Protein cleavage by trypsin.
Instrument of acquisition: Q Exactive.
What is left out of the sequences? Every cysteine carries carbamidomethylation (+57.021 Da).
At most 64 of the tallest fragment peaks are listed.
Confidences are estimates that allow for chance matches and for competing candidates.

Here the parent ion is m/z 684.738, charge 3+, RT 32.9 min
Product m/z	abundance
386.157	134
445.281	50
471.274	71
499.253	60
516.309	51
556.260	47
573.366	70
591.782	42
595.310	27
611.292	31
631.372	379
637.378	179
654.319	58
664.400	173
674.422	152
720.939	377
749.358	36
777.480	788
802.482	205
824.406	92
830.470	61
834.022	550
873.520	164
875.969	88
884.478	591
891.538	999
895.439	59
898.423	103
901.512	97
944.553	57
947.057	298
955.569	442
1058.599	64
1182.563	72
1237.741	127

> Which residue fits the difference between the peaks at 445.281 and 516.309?
Subtraction gives 71.028, which matches the residue mass of alanine (A) (71.037).

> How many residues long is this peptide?
Length: 20 residues.

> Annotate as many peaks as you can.
891.538 y17++
777.480 y15++
884.478 y9-NH3
834.022 y16++
955.569 y18++
720.939 y14++
947.057 y18-NH3++
637.378 y18+++
664.400 y13++
901.512 y9
830.470 y8
499.253 b5
944.553 b19-H2O++
516.309 y5
445.281 y4
595.310 b6-NH3

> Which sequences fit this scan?
- AAQDILLARAKANSLAQLGK [99%]